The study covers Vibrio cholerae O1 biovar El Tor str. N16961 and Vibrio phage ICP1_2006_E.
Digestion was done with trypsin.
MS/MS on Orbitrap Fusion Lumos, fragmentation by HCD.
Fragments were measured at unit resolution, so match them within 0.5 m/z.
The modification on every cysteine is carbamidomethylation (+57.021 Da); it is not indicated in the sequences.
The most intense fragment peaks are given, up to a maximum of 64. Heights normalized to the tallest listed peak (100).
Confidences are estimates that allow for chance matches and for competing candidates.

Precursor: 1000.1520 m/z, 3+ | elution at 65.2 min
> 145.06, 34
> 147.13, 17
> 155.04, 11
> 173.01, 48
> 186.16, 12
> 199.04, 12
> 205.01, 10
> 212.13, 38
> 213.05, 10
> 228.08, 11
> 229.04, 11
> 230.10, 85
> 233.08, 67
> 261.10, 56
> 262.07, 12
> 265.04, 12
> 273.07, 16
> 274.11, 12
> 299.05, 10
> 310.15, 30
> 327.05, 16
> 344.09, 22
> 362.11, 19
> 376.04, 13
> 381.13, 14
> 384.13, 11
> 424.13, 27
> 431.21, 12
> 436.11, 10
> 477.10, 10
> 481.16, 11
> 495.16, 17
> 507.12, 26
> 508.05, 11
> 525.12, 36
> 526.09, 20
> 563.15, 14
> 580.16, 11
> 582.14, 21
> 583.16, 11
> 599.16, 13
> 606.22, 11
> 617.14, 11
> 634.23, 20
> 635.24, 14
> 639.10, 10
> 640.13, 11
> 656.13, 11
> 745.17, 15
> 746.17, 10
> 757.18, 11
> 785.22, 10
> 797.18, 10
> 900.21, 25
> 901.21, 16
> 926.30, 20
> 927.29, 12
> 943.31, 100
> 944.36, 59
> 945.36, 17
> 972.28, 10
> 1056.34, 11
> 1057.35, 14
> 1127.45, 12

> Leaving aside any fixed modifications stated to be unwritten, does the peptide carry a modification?
Nope.

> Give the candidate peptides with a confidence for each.
TATKPYYTMEDVNNDKAIPTYSNAYK
Conf.: 99%

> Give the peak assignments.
{"y1 +K": 147.13, "y2 +Y": 310.15, "y3 +A": 381.13, "y4 +N": 495.16, "y5 +S": 582.14, "y6 +Y": 745.17, "y8 +PT": 943.31, "y9 +I": 1056.34, "y10 +A": 1127.45, "b2 +TA": 173.01, "b9": 1057.35, "y4-H2O": 477.10, "b2-H2O": 155.04, "b4-H2O": 384.13, "b5-H2O": 481.16, "a2": 145.06, "b8 or y8-NH3": 926.30, "y8 M+1": 944.36}

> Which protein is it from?
Conserved structural protein (ORF84, F1D1A6, Vibrio phage), residues 37 to 62.

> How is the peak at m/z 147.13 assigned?
m/z 147.13: y1, the last residue (K), charge 1+.

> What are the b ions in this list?
b2 and b9.